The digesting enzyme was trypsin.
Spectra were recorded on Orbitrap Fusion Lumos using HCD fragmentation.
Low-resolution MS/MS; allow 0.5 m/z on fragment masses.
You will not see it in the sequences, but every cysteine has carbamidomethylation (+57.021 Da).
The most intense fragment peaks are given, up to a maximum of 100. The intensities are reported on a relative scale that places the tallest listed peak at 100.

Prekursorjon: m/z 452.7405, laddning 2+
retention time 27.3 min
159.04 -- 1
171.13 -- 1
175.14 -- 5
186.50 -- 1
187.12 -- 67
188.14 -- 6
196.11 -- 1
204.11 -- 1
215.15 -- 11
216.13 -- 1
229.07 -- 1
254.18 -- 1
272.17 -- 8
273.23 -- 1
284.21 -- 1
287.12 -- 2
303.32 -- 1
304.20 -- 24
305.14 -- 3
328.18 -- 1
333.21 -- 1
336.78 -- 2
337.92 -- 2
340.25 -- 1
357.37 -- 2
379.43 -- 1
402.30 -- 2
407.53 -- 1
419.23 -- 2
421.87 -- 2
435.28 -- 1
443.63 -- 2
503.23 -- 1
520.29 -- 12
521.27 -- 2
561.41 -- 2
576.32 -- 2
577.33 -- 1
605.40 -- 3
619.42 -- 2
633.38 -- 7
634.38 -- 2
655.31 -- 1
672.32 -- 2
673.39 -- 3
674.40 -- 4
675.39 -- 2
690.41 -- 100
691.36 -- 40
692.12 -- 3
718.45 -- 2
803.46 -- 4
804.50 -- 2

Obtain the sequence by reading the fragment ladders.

Precursor: m/z 452.7405; charge: 2+; neutral mass: 903.466 Da.

y fragments, read from the C-terminus, starting with one water and one proton (19.018):
y1 175.14: +156.12 = R
y2 304.20: +129.06 = E
y3 419.23: +115.03 = D
y4 520.29: +101.06 = T
y5 633.38: +113.09 = L/I
y6 690.41: +57.03 = G
y7 803.46: +113.05 = L/I
MH+ exceeds the last y ion by 101.01, corresponding to T

b ladder (N-terminus first), start = proton (1.007):
b2 215.15: +214.14 = a gap that may be D + V, or L/I + T (this step gives no order)
b3 272.17: +57.02 = G

With a calculated mass of 903.466 Da, TLGLTDER is the matched peptide. Note that the steps do not separate L from I.

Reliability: 99%
Fragment matches:
ion	m/z
y(1) +R	175.14
y(2) +E	304.20
y(3) +D	419.23
y(4) +T	520.29
y(5) +L	633.38
y(6) +G	690.41
y(7) +L	803.46
b(2) +TL	215.15
b(3) +G	272.17
y(6)-H2O	672.32
y(6)-NH3	673.39
a(2)	187.12
y(4) iso1	521.27
y(5) iso1	634.38
y(6) iso1	691.36
y(7) iso1	804.50